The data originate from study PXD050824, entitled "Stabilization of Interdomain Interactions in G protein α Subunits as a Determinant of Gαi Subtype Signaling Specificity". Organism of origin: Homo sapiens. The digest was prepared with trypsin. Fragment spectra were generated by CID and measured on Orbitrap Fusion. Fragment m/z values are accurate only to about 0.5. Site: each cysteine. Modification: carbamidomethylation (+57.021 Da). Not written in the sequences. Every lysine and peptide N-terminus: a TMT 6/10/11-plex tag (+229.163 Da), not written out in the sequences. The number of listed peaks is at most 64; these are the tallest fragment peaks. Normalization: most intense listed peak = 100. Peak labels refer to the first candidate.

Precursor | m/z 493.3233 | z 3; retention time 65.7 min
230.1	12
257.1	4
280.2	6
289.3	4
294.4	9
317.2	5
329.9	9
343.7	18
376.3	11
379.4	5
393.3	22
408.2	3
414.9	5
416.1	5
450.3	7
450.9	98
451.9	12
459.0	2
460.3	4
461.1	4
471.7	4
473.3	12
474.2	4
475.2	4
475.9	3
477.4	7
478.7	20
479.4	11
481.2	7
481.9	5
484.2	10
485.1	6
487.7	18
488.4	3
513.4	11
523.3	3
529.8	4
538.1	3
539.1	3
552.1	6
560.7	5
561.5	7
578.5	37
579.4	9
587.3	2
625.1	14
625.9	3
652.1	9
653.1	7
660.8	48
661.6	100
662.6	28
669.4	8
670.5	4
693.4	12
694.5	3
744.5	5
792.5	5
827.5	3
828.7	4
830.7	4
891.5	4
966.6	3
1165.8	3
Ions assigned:
* 294.4 = b1++
* 343.7 = b2++
* 376.3 = y1
* 393.3 = b3++
* 450.9 = b4++
* 460.3 = y2-NH3
* 477.4 = y2
* 487.7 = precursor-H2O+++
* 552.1 = b6++
* 578.5 = y3
* 579.4 = y3 isotope
* 587.3 = b1
* 693.4 = y4
* 694.5 = y4 isotope
* 792.5 = y5
* 891.5 = y6
Best match: KVVDTTK
Certainty: secure, 99%
Elemental formula: C58[13C]12H123N12[15N]3O18
Calculated monoisotopic mass: 1476.9484 Da
Explained intensity: 37%
Backbone bonds with an ion: 6 of 6
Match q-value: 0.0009
Species: Homo sapiens
Precursor neutral mass: 1476.948 Da
Residues whose order the peaks leave open: none